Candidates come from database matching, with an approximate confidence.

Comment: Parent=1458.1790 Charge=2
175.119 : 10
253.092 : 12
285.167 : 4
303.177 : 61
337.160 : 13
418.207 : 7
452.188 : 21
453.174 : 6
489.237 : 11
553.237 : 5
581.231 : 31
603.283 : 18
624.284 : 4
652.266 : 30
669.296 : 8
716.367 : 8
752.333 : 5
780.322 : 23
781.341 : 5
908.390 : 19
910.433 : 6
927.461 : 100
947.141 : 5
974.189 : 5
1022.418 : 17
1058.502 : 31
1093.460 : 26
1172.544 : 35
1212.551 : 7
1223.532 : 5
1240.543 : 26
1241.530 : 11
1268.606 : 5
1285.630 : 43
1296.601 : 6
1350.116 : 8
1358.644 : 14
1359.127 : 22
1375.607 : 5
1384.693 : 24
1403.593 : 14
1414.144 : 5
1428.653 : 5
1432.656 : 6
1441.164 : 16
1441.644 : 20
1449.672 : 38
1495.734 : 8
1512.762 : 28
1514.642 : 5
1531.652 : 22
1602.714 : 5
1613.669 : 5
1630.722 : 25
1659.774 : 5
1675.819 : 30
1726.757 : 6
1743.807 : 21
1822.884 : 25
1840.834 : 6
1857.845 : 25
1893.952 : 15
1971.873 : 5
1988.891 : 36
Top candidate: AQHDEAQQNAFYQVLNMPNLNADQR
ID confidence: 0.99
Runners-up: none close
Formula: C123H187N39O42S | Calculated monoisotopic mass: 2914.3417 Da | Error: +0.6 ppm | Share of listed intensity explained: 83% | Cleavages seen: 21 of 24 | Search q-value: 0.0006 | From protein: Immunoglobulin G-binding protein A (spa, P38507) | Residues: 37-61 | Taxon: Staphylococcus aureus
Annotation:
mz,ion
175.12,y1
253.09,int(HD)
285.17,y2-H2O
303.18,y2
337.16,b3
418.21,y3
452.19,b4
453.17,int(HDEA)
489.24,y4
553.24,a5
581.23,b5
603.28,y5
652.27,b6
716.37,y6
752.33,a7
780.32,b7
908.39,b8
910.43,y8-NH3
927.46,y8
1022.42,b9
1058.50,y9
1093.46,b10
1172.54,y10
1240.54,b11
1268.61,y11-NH3
1285.63,y11
1350.12,y23-NH3++
1375.61,a12
1384.69,y12
1403.59,b12
1414.14,y24-NH3++
1449.67,precursor-NH3++
1495.73,y13-NH3
1512.76,y13
1531.65,b13
1630.72,b14
1675.82,y14
1743.81,b15
1822.88,y15
1840.83,b16-NH3
1857.85,b16
1971.87,b17-NH3
1988.89,b17

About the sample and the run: Digested with trypsin. The experiment used HCD for fragmentation.